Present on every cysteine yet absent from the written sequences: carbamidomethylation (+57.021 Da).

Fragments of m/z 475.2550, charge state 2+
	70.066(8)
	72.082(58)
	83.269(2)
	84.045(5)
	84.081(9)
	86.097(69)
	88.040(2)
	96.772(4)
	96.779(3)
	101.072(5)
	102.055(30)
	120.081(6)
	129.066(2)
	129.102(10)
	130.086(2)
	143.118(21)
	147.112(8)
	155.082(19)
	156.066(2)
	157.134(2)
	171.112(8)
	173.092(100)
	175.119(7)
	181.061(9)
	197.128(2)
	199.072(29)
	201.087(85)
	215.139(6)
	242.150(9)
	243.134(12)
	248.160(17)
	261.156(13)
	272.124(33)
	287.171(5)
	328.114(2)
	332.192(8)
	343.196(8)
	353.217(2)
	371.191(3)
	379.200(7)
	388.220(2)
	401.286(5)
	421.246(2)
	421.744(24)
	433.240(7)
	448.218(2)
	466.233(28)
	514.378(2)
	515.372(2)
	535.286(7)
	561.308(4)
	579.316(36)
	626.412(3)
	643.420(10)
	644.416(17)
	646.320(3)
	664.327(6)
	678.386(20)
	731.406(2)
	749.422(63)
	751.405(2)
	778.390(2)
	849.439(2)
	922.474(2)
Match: AEAVLSMTK
Assignment confidence: near certain, 99%
Other contenders: -
Mods: none | Elemental formula: C40H72N10O14S | Theoretical neutral mass: 948.4950 Da | Matched intensity: 71% | Bond coverage: 7 of 8 | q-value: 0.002 | Precursor neutral mass: 948.495 Da | Termini: one end was not made by the enzyme
Peak labels:
	70.066(8) [none]
	72.082(58) [imm. V]
	83.269(2) [none]
	84.045(5) [imm. E-H2O]
	84.081(9) [imm. K-NH3]
	86.097(69) [imm. L/I]
	88.040(2) [none]
	96.772(4) [none]
	96.779(3) [none]
	101.072(5) [none]
	102.055(30) [imm. E]
	120.081(6) [none]
	129.066(2) [none]
	129.102(10) [y1-H2O]
	130.086(2) [y1-NH3]
	143.118(21) [internal-AV-CO]
	147.112(8) [y1]
	155.082(19) [none]
	156.066(2) [none]
	157.134(2) [none]
	171.112(8) [internal-AV]
	173.092(100) [a2]
	175.119(7) [none]
	181.061(9) [none]
	197.128(2) [none]
	199.072(29) [none]
	201.087(85) [b2]
	215.139(6) [none]
	242.150(9) [none]
	243.134(12) [none]
	248.160(17) [y2]
	261.156(13) [none]
	272.124(33) [b3]
	287.171(5) [none]
	328.114(2) [none]
	332.192(8) [none]
	343.196(8) [a4]
	353.217(2) [none]
	371.191(3) [b4]
	379.200(7) [y3]
	388.220(2) [none]
	401.286(5) [none]
	421.246(2) [none]
	421.744(24) [none]
	433.240(7) [none]
	448.218(2) [y4-H2O]
	466.233(28) [y4]
	514.378(2) [none]
	515.372(2) [none]
	535.286(7) [none]
	561.308(4) [y5-H2O]
	579.316(36) [y5]
	626.412(3) [none]
	643.420(10) [none]
	644.416(17) [none]
	646.320(3) [none]
	664.327(6) [none]
	678.386(20) [y6]
	731.406(2) [y7-H2O]
	749.422(63) [y7]
	751.405(2) [none]
	778.390(2) [none]
	849.439(2) [none]
	922.474(2) [none]

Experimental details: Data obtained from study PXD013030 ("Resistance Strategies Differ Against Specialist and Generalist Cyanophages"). Sample conditions: organism: Synechococcus; treatment: cyanophage infection. Proteins were subjected to digestion with trypsin. Run on Q Exactive, fragmented with HCD.